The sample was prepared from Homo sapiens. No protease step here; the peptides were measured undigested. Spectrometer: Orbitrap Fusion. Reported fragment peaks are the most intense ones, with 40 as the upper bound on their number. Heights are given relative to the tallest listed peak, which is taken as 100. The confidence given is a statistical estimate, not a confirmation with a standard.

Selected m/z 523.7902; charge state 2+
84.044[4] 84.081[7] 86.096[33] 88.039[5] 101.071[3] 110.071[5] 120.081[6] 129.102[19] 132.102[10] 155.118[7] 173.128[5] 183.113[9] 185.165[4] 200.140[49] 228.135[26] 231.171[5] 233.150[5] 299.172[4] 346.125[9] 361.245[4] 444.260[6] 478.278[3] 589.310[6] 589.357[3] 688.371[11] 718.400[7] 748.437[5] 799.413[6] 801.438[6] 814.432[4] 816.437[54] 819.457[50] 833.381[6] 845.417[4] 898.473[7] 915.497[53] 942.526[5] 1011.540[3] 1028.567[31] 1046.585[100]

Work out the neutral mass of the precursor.
In daltons, 1045.566, from (m/z − 1.00728) × 2.

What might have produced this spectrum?
NLTEDLKTI (prob. 98%)

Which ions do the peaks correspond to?
mz,ion
84.044,Imm-E-18
84.081,Imm-K-17
86.096,Imm-L/I
88.039,Imm-D
132.102,y1
200.140,a2
228.135,b2
233.150,y2
346.125,TED internal
361.245,y3
589.357,y5
718.400,y6
801.438,y7-18
814.432,b7
915.497,y8-17